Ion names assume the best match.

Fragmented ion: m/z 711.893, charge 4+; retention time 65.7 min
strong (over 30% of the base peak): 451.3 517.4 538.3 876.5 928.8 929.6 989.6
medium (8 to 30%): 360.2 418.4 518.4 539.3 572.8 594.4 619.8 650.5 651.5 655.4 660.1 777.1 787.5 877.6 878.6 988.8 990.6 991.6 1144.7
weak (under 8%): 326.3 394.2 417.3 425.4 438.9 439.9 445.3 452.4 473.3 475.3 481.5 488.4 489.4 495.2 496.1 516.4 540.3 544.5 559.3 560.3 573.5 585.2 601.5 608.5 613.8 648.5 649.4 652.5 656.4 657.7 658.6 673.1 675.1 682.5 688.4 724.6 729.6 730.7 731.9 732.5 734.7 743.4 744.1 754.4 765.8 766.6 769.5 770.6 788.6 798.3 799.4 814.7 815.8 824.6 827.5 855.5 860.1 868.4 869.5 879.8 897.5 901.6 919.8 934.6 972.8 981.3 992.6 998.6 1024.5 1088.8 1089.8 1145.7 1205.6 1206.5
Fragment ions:
- 451.3: y1
- 538.3: y2
- 651.5: y3
- 901.6: y5
- 988.8: y6
- 928.8: y14++
- 418.4: b1
- 517.4: b2
- 876.5: b5
- 989.6: b6
- 452.4: y1 M+1
- 518.4: b2 M+1
- 539.3: y2 M+1
- 652.5: y3 M+1
- 877.6: b5 M+1
- 990.6: b6 M+1
Assignment: [iTRAQ8plex]-LVPDM[Oxidation]IPEVVSEQVSSYLSK[iTRAQ8plex], probability 99%
PTMs: an iTRAQ 8-plex tag on the N-terminus, oxidation on M5 and an iTRAQ 8-plex tag on K20; Molecular formula: C113[13C]14H210N28[15N]2O40S; Calculated mass: 2843.5452 Da; Bond coverage: 9 of 19; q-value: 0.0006; Order taken from the database: P3-M5, P7-V14, S16-Y17

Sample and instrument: This sample is of Rattus rattus origin. Conditions of this sample: material: INS-1E insulinoma cells; strain: INS-1E. Peptides were produced with trypsin as the protease. Spectra were recorded on LTQ Orbitrap Velos using CID fragmentation. Fragment masses are of low resolution, good to about 0.5 m/z.